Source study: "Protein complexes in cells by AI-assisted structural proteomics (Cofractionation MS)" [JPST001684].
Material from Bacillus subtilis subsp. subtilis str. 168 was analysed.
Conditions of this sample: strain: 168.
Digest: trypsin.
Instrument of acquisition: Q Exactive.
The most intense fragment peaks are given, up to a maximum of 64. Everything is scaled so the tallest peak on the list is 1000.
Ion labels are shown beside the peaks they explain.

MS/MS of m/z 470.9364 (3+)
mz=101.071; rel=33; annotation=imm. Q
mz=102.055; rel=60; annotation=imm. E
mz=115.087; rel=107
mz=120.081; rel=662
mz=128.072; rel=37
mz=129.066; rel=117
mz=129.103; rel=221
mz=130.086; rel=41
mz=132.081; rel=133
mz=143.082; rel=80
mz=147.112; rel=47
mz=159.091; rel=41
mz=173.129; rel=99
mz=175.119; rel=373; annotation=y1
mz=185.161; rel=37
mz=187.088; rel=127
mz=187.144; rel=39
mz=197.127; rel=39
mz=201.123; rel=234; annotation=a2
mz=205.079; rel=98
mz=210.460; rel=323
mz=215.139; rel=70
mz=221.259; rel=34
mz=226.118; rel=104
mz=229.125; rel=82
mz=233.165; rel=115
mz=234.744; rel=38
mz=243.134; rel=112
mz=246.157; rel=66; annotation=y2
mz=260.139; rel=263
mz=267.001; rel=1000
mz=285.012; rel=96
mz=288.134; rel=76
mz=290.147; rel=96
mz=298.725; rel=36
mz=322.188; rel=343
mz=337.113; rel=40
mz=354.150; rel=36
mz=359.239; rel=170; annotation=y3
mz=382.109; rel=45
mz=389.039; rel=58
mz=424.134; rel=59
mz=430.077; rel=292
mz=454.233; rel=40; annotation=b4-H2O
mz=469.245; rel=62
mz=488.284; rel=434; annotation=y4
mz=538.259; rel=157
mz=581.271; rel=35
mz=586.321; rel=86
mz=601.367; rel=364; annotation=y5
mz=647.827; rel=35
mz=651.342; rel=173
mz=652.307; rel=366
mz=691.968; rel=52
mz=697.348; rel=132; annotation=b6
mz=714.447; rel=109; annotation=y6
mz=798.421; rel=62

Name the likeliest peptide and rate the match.
DLKDPQIIEIAR - 99%

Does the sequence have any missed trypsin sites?
1 missed: after K3.

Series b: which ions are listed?
b6.

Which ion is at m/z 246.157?
m/z 246.157: y2, the last 2 residues (AR), charge 1+.

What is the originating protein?
Ribonuclease HIII (rnhC, P94541), residues 136 to 147.